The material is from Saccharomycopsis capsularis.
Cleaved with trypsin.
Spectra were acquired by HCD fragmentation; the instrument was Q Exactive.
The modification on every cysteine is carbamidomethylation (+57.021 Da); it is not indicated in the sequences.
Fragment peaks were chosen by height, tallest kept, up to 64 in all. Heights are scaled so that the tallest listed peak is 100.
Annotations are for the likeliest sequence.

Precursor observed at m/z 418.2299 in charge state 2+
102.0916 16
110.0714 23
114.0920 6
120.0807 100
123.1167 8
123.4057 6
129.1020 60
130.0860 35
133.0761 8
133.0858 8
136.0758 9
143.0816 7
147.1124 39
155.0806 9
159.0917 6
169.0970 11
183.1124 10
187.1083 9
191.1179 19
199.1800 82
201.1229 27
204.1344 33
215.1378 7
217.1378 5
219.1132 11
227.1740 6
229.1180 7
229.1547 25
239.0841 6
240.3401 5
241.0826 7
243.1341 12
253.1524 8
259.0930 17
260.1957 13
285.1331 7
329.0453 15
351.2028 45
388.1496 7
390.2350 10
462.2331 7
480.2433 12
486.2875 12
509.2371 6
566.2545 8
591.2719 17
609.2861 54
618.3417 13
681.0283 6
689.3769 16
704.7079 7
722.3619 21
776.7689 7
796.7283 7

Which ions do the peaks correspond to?
y1 +K at 147.1124; y2 +G at 204.1344; y3 +F at 351.2028; y4 +E at 480.2433; y5 +E at 609.2861; y6 +I at 722.3619; b2 +LI at 227.1740; y1-H2O at 129.1020; y1-NH3 at 130.0860; y2-NH3 at 187.1083; y4-H2O at 462.2331; y5-H2O at 591.2719; a2 at 199.1800; internal-IE-CO at 215.1378; internal-EE-H2O at 241.0826; internal-IE at 243.1341; internal-EE at 259.0930; imm F at 120.0807

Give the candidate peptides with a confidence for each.
LIEEFGK
Chance of being right: 99%

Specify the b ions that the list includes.
b2.